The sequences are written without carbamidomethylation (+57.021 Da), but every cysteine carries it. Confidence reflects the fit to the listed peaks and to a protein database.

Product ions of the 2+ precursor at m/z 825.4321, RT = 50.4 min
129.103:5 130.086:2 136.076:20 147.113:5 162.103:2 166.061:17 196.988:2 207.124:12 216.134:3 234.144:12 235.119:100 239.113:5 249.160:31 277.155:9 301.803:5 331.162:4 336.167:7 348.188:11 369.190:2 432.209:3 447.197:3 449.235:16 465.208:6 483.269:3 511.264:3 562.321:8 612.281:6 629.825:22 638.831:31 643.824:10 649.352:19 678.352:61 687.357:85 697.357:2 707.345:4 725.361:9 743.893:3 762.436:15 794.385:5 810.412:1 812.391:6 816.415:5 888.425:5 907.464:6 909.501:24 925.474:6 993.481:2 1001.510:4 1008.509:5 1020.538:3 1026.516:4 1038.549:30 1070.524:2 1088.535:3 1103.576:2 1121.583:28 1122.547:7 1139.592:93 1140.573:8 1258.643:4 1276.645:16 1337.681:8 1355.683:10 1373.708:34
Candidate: YLPHTEFLSLTNSK (prob. 0.99)
Modifications: none
Precursor error: +2.2 ppm
Intensity explained: 88%
Bond coverage: 13 of 13
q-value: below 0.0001
From protein: Uncharacterized protein (SMACR_01567, A0A8S9A1I9)
Location: 504-517
Order taken from the database: none
Peak identities: 129.103 y1-18, 130.086 y1-17, 136.076 Y immonium, 147.113 y1, 207.124 internal PH-28, 216.134 y2-18, 234.144 y2, 235.119 internal PH, 239.113 internal HT, 249.160 a2, 277.155 b2, 331.162 y3-17, 336.167 internal PHT, 348.188 y3, 432.209 y4-17, 449.235 y4, 465.208 internal PHTE, 483.269 a4, 511.264 b4, 562.321 y5, 612.281 internal PHTEF, 629.825 y11-18^2, 638.831 y11^2, 649.352 y6, 678.352 y12-18^2, 687.357 y12^2, 725.361 internal PHTEFL, 743.893 y13^2, 762.436 y7, 816.415 p-18^2, 888.425 b7, 909.501 y8, 1001.510 b8, 1020.538 y9-18, 1038.549 y9, 1070.524 b9-18, 1088.535 b9, 1121.583 y10-18, 1139.592 y10, 1258.643 y11-18, 1276.645 y11, 1355.683 y12-18, 1373.708 y12

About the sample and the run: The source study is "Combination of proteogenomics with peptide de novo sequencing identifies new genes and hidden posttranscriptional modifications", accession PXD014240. Source organism: Sordaria macrospora. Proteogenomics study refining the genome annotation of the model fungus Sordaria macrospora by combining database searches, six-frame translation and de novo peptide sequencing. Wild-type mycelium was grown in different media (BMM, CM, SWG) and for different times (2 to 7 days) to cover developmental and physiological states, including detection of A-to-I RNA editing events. The enzyme used for digestion was trypsin.